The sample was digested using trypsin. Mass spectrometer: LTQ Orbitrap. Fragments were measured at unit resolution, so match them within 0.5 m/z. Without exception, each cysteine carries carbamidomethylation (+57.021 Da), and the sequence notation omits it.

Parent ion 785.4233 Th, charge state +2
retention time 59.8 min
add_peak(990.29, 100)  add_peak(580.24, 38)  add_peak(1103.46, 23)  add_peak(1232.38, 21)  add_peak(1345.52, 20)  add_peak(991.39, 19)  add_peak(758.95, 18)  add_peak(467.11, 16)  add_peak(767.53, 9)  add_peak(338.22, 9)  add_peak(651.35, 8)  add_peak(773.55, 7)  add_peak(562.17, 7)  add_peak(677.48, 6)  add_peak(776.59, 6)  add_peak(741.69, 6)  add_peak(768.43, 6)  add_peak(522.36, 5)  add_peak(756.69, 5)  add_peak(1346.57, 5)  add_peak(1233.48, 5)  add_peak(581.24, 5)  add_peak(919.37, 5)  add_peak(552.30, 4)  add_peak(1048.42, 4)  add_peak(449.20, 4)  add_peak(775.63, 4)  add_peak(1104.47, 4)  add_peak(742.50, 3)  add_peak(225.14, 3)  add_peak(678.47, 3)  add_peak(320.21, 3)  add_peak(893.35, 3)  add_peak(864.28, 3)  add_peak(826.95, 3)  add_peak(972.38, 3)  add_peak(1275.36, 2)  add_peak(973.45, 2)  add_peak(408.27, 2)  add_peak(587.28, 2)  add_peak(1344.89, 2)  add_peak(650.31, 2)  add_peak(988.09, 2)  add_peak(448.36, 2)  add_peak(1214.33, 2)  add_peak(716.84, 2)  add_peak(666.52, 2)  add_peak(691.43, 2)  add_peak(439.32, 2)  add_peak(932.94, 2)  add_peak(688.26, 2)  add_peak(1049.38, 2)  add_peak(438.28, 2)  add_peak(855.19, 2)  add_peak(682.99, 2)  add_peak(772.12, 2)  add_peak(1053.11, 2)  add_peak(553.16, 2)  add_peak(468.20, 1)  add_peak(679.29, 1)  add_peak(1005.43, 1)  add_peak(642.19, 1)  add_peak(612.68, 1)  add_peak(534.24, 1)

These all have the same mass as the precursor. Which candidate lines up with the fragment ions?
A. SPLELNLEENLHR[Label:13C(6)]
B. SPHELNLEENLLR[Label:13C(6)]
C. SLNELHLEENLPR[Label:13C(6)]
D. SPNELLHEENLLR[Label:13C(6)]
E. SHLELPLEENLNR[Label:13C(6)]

Final answer: E, SHLELPLEENLNR[Label:13C(6)].

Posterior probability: 0.99
Assigned peaks: 408.27 (y3+), 522.36 (y4+), 651.35 (y5+), 893.35 (y7+), 990.29 (y8+), 1103.46 (y9+), 1232.38 (y10+), 1345.52 (y11+), 225.14 (b2+), 338.22 (b3+), 467.11 (b4+), 580.24 (b5+), 919.37 (b8+), 1048.42 (b9+), 1275.36 (b11+), 972.38 (y8-H2O+), 320.21 (b3-H2O+), 449.20 (b4-H2O+), 562.17 (b5-H2O+), 468.20 (b4+ M+1), 581.24 (b5+ M+1), 991.39 (y8+ M+1), 1049.38 (b9+ M+1), 1104.47 (y9+ M+1), 1233.48 (y10+ M+1), 1346.57 (y11+ M+1)